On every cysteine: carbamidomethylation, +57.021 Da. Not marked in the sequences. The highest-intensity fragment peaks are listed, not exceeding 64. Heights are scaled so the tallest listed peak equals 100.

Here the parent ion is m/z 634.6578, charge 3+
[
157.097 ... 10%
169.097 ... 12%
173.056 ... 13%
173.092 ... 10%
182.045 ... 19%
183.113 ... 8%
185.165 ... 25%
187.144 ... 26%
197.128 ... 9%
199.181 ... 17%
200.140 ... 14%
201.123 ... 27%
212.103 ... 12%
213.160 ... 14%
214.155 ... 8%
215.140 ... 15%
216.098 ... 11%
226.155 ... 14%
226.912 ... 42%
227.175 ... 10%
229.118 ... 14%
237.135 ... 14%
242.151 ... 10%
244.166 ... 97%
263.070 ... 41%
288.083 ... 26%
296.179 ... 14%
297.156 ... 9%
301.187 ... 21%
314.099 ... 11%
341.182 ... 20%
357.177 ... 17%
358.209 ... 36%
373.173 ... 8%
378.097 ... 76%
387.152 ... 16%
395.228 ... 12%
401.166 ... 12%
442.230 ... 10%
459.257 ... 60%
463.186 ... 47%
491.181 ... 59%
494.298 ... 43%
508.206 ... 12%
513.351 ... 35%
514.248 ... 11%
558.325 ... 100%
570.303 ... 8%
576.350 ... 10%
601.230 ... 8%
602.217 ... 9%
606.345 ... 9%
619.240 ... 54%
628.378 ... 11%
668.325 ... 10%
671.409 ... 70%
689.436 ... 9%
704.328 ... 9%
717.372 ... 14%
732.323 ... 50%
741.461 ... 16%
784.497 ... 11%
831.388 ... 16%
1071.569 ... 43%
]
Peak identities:
y_2 +PK 244.166
y_3 +N 358.209
y_4 +T 459.257
y_5 +V 558.325
y_6 +L 671.409
y_7 +L 784.497
y_10 +GDD 1071.569
b_2 +DM[Oxidation] 263.070
b_3 +D 378.097
b_4 +I 491.181
b_5 +Q 619.240
b_6 +I 732.323
b_7 +V 831.388
y_2-H2O 226.155
y_3-NH3 341.182
y_4-NH3 442.230
b_3-CH4SO 314.099
b_5-H2O 601.230
b_5-NH3 602.217
b_6-CH4SO 668.325
a_4 463.186
a_6 704.328
int(VG) 157.097
int(GD) 173.056
int(VT-H2O) 183.113
int(IV-CO) 185.165
int(LL-CO) 199.181
int(VT) 201.123
int(NP) 212.103
int(IV) 213.160
int(IQ-CO) 214.155
int(TN) 216.098
int(LL) 227.175
int(DI) 229.118
int(IQ) 242.151
int(GDD) 288.083
int(DIQ) 357.177
int(VGDD) 387.152
int(GDDL) 401.166
Sequence: DM[Oxidation]DIQIVGDDLLVTNPK
How sure: near certain
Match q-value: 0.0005
Source protein: Enolase (O02654)
Position in protein: 311-327
Residues whose order the peaks leave open: D1-M2, G8-D10, P16-K17

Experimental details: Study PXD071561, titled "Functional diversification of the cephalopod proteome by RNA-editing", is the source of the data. Origin (species): Doryteuthis pealeii. Protein cleavage by trypsin. MS instrument: Orbitrap Exploris 480 | fragmentation: HCD.